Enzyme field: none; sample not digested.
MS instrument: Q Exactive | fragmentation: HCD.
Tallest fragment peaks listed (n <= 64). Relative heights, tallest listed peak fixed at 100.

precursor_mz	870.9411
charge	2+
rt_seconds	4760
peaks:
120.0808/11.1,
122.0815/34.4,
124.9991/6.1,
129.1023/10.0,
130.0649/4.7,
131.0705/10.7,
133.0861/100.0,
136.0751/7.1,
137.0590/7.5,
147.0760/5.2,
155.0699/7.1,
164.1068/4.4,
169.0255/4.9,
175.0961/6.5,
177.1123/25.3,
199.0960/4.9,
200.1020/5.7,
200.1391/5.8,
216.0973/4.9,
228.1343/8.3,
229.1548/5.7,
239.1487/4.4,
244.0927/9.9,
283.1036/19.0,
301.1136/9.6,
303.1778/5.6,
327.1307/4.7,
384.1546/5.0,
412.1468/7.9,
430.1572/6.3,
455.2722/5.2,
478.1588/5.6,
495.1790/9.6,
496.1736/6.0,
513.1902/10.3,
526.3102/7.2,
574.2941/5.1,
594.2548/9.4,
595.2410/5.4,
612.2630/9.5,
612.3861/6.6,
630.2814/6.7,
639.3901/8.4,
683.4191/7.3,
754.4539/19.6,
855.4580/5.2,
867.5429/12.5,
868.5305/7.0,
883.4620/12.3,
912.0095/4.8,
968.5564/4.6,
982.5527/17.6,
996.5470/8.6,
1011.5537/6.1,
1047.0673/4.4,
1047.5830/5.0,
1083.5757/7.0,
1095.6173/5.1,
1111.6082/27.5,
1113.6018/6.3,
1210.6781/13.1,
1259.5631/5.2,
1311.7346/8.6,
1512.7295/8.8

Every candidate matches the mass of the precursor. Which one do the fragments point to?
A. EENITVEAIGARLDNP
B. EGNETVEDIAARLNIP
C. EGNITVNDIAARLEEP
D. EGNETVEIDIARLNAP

Best fit: B
How many b and y ions does each candidate match? 1 for A, 13 for B, 1 for C and 8 for D.

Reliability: 0.99
What each peak is: 229.1548 y2; 283.1036 b3-H2O; 301.1136 b3; 412.1468 b4-H2O; 430.1572 b4; 455.2722 internal ARLN; 513.1902 b5-H2O; 612.2630 b6-H2O; 612.3861 y5; 630.2814 b6; 683.4191 y6; 754.4539 y7; 867.5429 y8; 982.5527 y9; 1111.6082 y10; 1210.6781 y11; 1311.7346 y12; 1512.7295 b14